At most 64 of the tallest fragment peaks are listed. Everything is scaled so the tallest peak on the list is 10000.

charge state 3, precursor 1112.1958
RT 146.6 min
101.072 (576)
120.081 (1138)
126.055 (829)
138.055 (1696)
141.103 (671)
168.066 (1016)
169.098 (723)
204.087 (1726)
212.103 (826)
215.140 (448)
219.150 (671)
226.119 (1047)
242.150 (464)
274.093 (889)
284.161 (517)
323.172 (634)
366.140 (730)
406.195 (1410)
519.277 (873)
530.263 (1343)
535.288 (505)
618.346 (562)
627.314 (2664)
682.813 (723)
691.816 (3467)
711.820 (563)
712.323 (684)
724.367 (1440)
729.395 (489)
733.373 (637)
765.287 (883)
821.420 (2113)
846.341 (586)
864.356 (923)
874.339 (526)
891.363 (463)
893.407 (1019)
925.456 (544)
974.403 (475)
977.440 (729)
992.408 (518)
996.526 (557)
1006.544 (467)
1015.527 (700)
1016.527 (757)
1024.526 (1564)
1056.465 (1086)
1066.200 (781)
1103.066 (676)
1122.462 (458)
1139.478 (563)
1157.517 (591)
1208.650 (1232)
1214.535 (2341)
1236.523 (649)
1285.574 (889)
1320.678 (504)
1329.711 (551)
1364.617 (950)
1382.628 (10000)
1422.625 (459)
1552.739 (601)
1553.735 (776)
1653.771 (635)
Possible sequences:
#1 VFNNDDWTFSLTLQTGLPAGTYC(cam)DVISGDK: 0.99
PTMs: carbamidomethylation on C23
Calculated monoisotopic mass: 3333.5500 Da
Neutral mass: 3333.566 Da
Order not shown by the fragments: V1-W7, S10-L13, G16-L17, S27-K30
Identified fragments: Q immonium 101.072; F immonium 120.081; int(PA-CO) 141.103; int(PA) 169.098; int(LT) 215.140; a(2) 219.150; int(PAG) 226.119; int(LQ) 242.150; y(4) 406.195; y(5) 519.277; y(6) 618.346; y(13)-H2O^2 682.813; y(13)^2 691.816; y(7) 733.373; b(7)-NH3 874.339; b(7) 891.363; y(8) 893.407; b(8)-H2O 974.403; b(8) 992.408; y(9) 1056.465; b(9)-NH3 1122.462; b(9) 1139.478; y(10) 1157.517; y(11) 1214.535; y(12) 1285.574; y(13)-H2O 1364.617; y(13) 1382.628; b(12)-H2O 1422.625; y(15) 1552.739; b(13) 1553.735; y(16) 1653.771

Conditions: Species sampled: Homo sapiens. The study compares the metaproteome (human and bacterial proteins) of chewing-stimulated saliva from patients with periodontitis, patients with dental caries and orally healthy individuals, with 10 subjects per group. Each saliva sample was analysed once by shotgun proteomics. Conditions of this sample: material: stimulated saliva; extract: LysC and trypsin digest; method: nano-LC C18 reversed phase, Q Exactive HF, top12 DDA HCD. Note that fragmentation was by HCD.